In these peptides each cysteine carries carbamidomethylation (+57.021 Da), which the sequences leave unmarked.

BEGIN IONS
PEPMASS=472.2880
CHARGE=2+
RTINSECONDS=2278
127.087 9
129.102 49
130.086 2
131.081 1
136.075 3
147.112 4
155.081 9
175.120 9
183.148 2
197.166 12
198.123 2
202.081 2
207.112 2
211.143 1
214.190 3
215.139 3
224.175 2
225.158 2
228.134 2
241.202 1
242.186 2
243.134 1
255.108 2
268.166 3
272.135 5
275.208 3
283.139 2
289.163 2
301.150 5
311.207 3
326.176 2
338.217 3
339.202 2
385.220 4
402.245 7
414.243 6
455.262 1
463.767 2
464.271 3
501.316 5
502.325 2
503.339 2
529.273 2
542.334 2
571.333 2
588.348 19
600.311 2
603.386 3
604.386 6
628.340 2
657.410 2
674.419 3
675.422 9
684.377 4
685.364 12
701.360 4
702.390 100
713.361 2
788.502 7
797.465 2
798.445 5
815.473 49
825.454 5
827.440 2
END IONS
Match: KINSVINR - 99%
Modifications: none
Monoisotopic mass: 942.5611 Da
Intensity explained: 58%
Bond coverage: 7 of 7
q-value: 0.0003
Protein match: S-adenosylmethionine-dependent nucleotide dehydratase RSAD2 (RSAD2, Q8WXG1)
Protein positions: 219-226
Organism: Homo sapiens
Measured neutral mass: 942.561 Da
Peptide ends: one end was not made by the enzyme
Ions assigned:
y1	175.120
y2	289.163
y3	402.245
y4	501.316
y5	588.348
y6	702.390
y7	815.473
b2	242.186
b5	542.334
y2-NH3	272.135
y3-NH3	385.220
y6-H2O	684.377
y6-NH3	685.364
y7-H2O	797.465
y7-NH3	798.445
b2-H2O	224.175
b2-NH3	225.158
b3-H2O	338.217
b3-NH3	339.202
a2	214.190
NS internal	202.081
IN internal	228.134
NSV-H2O internal	283.139
NSV internal	301.150

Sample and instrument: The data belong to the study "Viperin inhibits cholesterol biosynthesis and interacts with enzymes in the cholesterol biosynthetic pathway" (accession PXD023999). Sample origin: Homo sapiens. The sample: strain: HEK293T; material: cells; genotype: 3x-FLAG-viperin overexpression; treatment: anti-FLAG pull-down; extract: anti-FLAG immunoprecipitation. Proteins were digested with trypsin. Data were collected with HCD fragmentation on Orbitrap Fusion.